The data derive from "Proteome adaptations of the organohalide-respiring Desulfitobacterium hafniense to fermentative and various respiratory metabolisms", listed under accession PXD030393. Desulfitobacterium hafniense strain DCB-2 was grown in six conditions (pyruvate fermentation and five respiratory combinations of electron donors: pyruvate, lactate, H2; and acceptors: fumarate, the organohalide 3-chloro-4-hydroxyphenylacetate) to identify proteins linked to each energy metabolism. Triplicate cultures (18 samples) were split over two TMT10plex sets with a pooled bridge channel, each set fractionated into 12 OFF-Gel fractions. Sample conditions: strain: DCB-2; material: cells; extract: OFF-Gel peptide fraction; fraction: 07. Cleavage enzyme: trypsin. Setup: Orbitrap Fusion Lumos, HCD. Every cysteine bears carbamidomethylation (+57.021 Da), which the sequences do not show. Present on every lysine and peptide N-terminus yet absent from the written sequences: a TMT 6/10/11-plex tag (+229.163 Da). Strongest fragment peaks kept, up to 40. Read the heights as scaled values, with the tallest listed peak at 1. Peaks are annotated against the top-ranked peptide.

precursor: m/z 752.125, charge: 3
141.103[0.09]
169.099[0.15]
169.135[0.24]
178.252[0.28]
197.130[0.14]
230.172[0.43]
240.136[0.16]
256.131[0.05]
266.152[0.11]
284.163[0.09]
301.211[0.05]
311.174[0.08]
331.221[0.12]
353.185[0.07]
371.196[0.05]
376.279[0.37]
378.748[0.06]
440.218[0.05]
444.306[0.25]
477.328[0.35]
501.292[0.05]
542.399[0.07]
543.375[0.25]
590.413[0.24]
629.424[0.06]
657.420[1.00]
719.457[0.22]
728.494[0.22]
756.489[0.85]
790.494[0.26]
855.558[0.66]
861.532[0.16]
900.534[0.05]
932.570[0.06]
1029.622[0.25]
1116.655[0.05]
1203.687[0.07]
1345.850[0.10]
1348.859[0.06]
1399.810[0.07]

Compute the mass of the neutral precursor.
Using (m/z − 1.00728) × 3, the mass is 2253.353 Da.

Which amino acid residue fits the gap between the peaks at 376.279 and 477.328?
Difference 101.049, in line with threonine (T) (residue mass 101.048).

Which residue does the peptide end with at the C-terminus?
Lysine, i.e. K.

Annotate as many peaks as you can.
y1: 376.279
y2: 477.328
y3: 590.413
y4: 719.457
y5: 790.494
y6: 861.532
y7: 932.570
y8: 1029.622
y9: 1116.655
y10: 1203.687
y12: 1399.810
b1: 331.221
b2: 444.306
b3: 543.375
b4: 657.420
b5: 756.489
b6: 855.558
a4: 629.424
a5: 728.494
int PA-CO: 141.103
int PA: 169.099
int VP-CO: 169.135
int VP: 197.130
int PAA: 240.136
int SPA: 256.131
int PVS-H2O: 266.152
int PVS: 284.163
int PAAA: 311.174
int PVSS: 371.196
int PAAAE: 440.218
whole tag: 230.172

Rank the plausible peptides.
TIVNVVPVSSPAAAELTK
Match confidence: very high
Competing matches: none close

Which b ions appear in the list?
b1, b2, b3, b4, b5 and b6.